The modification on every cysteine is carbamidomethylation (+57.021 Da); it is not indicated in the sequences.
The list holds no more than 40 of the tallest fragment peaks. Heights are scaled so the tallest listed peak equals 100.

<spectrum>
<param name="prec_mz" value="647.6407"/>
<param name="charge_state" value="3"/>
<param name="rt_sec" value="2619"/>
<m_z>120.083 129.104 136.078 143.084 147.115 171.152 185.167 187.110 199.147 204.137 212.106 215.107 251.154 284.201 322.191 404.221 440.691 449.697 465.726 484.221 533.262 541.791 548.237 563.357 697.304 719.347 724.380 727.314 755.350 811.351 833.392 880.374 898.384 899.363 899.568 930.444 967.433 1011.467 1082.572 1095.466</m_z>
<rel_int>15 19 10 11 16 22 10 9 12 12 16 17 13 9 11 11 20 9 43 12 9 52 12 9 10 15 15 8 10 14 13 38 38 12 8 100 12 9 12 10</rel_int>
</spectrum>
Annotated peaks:
| m/z | ion |
|---|---|
| 147.12 | y1 |
| 204.14 | y2 |
| 404.22 | y4 |
| 533.26 | y5 |
| 719.35 | y6 |
| 833.39 | y7 |
| 930.44 | y8 |
| 465.73 | y8++ |
| 251.15 | b2 |
| 322.19 | b3 |
| 697.30 | b6 |
| 811.35 | b7 |
| 898.38 | b8 |
| 449.70 | b8++ |
| 1011.47 | b9 |
| 129.10 | y1-H2O |
| 187.11 | y2-NH3 |
| 880.37 | b8-H2O |
| 440.69 | b8-H2O++ |
| 212.11 | int PN |
| 727.31 | int PNWEAE |
Hits: {"LHAMEDNSLPNWEAEGK": "99%"}
Calculated monoisotopic mass: 1939.8734 Da; Explained intensity: 62%; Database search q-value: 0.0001; Order taken from the database: L1-H2, M4-D6, A14-E15

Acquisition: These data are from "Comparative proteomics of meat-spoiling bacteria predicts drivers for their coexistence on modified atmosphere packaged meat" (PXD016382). Experimental condition: material: bacterial cells; medium: meat simulation medium; time: exponential growth phase. Digestion of the proteins employed trypsin. MS/MS on Q Exactive HF-X, fragmentation by HCD.